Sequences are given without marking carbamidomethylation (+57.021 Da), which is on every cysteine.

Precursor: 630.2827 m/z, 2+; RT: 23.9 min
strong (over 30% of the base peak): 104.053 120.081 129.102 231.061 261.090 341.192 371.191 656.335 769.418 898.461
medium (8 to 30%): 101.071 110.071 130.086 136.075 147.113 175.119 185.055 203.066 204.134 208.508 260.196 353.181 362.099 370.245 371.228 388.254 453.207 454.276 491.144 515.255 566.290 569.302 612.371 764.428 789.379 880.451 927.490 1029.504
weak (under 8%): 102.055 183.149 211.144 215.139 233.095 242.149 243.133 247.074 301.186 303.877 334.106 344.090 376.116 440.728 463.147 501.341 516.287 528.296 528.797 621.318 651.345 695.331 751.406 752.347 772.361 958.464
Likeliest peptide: DDMELSDLHGK (99%)
Mods: none | Matched intensity: 68% | Bond coverage: 9 of 10 | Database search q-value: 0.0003 | Protein match: Pyruvate dehydrogenase phosphatase regulatory subunit, mitochondrial (PDPR, Q8NCN5) | Residues: 869-879 | Observed mass: 1258.551 Da | Order not shown by the fragments: none
Labelled peaks: 104.053 = immonium M | 769.418 = y7 | 129.102 = y1-H2O | 656.335 = y6 | 898.461 = y8 | 231.061 = b2 | 261.090 = int. ME | 341.192 = y3 | 491.144 = b4 | 147.113 = y1 | 110.071 = immonium H | 880.451 = y8-H2O | 204.134 = y2 | 454.276 = y4 | 362.099 = b3 | 1029.504 = y9 | 130.086 = y1-NH3 | 515.255 = y9++ | 569.302 = y5 | 203.066 = a2 | 453.207 = int. SDLH | 344.090 = b3-H2O | 233.095 = int. ME-CO | 440.728 = y8-H2O++ | 334.106 = a3 | 102.055 = immonium E | 376.116 = int. DME | 463.147 = a4 | 243.133 = int. EL | 247.074 = int. DM | 215.139 = int. EL-CO | 751.406 = y7-H2O

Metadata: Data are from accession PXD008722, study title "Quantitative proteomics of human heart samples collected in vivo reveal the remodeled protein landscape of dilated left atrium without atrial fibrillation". Material from Homo sapiens was analysed. The sample: material: right atrium biopsy; clinical group: mitral valve regurgitation; fraction: 8. The protease used was trypsin. The instrument was Q Exactive, and the fragmentation method was HCD.